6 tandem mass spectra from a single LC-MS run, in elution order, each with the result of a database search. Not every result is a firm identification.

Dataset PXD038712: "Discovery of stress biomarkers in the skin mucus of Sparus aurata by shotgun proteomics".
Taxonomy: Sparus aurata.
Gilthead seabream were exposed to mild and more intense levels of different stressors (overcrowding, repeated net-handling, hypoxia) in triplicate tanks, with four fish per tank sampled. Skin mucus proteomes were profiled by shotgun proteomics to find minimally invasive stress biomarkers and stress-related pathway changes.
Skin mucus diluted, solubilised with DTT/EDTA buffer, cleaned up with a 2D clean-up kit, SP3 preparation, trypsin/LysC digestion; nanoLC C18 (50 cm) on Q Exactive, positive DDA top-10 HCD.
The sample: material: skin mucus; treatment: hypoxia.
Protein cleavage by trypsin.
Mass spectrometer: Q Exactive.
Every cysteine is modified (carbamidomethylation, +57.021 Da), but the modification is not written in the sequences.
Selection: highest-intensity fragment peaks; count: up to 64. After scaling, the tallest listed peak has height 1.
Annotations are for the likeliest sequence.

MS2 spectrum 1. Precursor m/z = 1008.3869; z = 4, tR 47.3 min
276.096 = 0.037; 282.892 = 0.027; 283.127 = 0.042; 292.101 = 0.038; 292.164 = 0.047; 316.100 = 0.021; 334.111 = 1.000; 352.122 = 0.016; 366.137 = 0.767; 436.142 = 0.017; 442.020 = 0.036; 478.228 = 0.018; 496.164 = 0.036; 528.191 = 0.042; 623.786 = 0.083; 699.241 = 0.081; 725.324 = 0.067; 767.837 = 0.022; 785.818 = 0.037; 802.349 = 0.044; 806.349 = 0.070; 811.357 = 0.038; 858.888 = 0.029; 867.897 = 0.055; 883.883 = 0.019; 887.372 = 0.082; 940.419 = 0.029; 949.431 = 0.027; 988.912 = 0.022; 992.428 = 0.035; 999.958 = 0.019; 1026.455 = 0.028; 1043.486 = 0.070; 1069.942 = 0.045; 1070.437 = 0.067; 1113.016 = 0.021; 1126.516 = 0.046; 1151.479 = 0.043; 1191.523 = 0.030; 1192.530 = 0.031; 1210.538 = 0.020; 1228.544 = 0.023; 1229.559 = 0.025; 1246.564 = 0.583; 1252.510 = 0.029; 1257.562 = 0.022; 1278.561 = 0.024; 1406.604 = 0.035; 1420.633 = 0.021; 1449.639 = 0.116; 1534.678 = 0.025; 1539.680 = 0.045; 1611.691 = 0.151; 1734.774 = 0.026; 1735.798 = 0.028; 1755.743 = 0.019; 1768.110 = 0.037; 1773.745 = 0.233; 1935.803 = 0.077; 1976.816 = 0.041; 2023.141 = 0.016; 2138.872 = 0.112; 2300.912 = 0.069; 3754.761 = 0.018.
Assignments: nothing assigned
Best match: no peptide assigned

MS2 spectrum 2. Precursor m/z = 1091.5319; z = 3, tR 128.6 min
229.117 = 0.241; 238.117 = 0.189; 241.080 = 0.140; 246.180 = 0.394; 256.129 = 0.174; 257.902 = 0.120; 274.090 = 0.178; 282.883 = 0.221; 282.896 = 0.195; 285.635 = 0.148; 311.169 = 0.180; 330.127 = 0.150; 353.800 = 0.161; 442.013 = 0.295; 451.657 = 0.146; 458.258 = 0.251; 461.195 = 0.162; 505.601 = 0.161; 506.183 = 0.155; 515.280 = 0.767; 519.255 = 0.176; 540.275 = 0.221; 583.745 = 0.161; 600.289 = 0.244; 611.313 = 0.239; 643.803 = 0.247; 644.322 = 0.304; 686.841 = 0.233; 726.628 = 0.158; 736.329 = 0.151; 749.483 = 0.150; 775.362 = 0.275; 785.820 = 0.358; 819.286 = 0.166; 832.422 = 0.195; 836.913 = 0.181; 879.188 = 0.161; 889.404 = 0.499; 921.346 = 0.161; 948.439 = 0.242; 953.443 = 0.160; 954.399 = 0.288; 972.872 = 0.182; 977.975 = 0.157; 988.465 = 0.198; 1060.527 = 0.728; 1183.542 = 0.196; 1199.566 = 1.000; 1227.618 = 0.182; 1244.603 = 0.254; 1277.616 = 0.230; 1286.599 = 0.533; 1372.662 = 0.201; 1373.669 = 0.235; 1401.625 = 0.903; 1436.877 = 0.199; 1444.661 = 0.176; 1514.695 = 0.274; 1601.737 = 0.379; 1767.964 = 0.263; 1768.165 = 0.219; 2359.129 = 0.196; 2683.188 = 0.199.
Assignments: nothing assigned
Best match: not identified

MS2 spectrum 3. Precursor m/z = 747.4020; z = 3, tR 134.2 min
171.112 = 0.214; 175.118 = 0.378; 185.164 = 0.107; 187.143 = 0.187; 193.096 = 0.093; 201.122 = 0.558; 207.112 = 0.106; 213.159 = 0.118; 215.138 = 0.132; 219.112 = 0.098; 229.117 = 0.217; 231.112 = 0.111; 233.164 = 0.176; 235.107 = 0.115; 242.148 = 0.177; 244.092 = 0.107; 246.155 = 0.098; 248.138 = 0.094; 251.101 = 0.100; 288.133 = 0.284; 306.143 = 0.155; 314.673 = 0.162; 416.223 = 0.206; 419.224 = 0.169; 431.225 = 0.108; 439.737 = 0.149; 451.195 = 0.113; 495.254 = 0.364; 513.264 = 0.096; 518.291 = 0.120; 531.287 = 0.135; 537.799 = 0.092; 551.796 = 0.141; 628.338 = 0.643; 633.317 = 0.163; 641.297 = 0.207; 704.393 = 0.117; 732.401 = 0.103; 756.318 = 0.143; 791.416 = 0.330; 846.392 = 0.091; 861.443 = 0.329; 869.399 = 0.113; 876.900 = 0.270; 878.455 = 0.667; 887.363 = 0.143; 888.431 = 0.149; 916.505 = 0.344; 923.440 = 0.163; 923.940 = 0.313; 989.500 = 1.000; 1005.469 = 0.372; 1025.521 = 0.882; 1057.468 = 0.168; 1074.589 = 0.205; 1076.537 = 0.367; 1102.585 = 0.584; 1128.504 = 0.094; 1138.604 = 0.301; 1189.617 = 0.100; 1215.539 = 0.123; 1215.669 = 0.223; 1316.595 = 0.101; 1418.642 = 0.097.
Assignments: nothing assigned
Best match: no peptide assigned

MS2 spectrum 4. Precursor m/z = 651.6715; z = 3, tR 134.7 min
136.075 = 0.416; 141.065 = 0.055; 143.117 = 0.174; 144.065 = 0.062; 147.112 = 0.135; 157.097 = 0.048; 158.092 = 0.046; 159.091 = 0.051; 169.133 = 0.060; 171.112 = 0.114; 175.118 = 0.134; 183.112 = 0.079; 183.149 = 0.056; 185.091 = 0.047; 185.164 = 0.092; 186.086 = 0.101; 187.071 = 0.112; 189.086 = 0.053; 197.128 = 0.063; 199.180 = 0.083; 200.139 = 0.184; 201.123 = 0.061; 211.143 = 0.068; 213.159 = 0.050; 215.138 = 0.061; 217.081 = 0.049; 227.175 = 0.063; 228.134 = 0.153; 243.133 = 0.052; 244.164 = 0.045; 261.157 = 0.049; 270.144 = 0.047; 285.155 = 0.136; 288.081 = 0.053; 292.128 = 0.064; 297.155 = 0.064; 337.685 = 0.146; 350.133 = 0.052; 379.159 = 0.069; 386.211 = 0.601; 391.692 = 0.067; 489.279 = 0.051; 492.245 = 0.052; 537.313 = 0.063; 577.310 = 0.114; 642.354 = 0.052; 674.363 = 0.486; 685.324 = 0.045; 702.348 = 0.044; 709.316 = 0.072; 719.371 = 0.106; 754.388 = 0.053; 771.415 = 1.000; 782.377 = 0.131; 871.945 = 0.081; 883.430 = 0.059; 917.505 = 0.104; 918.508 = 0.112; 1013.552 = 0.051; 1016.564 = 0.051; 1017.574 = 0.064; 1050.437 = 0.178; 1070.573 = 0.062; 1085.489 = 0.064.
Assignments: nothing assigned
Best match: unidentified

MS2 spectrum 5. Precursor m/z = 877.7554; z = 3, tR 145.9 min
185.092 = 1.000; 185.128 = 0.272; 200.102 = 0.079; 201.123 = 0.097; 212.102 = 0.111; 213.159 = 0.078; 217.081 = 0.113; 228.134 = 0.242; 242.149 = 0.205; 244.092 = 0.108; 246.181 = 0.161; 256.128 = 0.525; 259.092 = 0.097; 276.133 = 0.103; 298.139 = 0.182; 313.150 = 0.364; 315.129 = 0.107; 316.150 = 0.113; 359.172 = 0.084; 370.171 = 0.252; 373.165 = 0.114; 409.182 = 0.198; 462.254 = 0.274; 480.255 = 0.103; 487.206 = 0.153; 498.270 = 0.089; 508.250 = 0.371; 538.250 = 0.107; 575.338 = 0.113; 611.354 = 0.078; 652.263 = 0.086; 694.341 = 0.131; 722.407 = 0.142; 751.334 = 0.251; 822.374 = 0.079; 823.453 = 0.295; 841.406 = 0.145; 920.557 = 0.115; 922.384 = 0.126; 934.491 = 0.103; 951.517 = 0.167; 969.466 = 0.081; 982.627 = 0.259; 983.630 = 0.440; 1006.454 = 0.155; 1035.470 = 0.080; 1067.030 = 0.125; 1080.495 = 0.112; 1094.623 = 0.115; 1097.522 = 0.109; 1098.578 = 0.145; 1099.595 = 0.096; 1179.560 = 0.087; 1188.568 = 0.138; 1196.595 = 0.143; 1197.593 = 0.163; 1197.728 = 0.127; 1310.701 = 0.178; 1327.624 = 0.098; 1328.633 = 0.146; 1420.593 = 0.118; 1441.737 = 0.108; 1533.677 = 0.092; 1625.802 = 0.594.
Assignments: nothing assigned
Best match: unidentified

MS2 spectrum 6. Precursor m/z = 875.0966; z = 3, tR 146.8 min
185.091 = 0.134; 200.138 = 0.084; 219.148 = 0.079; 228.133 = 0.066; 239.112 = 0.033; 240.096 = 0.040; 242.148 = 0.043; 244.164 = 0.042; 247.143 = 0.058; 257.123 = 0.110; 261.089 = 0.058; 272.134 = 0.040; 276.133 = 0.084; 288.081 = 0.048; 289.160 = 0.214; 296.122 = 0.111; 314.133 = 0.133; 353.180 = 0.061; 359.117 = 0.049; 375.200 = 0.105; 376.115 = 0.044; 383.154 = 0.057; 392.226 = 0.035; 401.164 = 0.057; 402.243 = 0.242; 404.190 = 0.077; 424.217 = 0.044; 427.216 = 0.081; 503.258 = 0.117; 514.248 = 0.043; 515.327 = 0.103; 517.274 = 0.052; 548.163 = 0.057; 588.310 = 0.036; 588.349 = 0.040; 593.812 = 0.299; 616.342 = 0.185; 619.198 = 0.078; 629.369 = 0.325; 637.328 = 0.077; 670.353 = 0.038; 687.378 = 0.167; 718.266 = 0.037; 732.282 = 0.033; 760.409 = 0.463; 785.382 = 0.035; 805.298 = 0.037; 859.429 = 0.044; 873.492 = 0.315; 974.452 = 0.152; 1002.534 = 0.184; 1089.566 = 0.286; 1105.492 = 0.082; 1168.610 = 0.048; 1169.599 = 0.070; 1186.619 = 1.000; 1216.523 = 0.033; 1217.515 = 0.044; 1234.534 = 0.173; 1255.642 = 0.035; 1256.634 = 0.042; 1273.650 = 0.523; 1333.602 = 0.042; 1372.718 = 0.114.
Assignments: nothing assigned
Best match: none found